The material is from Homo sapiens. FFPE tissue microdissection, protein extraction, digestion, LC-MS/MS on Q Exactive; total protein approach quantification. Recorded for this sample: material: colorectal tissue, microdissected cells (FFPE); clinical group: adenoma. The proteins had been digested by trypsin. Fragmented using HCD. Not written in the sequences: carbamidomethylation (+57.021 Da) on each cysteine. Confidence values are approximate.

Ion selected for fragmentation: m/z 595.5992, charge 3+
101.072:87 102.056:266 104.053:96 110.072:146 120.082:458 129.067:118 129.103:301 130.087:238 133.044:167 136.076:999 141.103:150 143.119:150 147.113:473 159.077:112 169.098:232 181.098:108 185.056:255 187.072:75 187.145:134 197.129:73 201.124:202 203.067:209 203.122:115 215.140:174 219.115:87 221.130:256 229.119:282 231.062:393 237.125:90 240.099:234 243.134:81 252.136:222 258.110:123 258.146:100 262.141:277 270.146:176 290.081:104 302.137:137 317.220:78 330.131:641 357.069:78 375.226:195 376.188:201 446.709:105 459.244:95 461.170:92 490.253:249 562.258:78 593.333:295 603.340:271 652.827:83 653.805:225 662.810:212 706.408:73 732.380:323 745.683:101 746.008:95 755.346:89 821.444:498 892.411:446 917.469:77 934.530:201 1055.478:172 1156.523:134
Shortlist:
1. DDVMPATYCEIDLDK	99%
PTMs: only the fixed ones
Molecular formula: C75H117N17O29S2
Calculated monoisotopic mass: 1783.7645 Da
Error: +6.3 ppm
Backbone bonds with an ion: 12 of 14
Source protein: Transmembrane 9 superfamily member 3 (TM9SF3, Q9HD45)
Location: 100-114
Species: Homo sapiens
Measured neutral mass: 1783.776 Da
Annotation:
- 102.056: E immonium
- 104.053: M immonium
- 129.103: y1-H2O
- 130.087: y1-NH3
- 133.044: C(cam) immonium
- 136.076: Y immonium
- 141.103: int PA-CO
- 147.113: y1
- 169.098: int PA
- 201.124: int ID-CO
- 203.067: a2
- 215.140: int EI-CO
- 229.119: int ID
- 231.062: b2
- 243.134: int EI
- 252.136: int PAT-H2O
- 262.141: y2
- 270.146: int PAT
- 290.081: int CE
- 302.137: a3
- 330.131: b3
- 375.226: y3
- 446.709: y7++
- 461.170: b4
- 490.253: y4
- 603.340: y5
- 653.805: y11-H2O++
- 662.810: y11++
- 732.380: y6
- 892.411: y7
- 1055.478: y8
- 1156.523: y9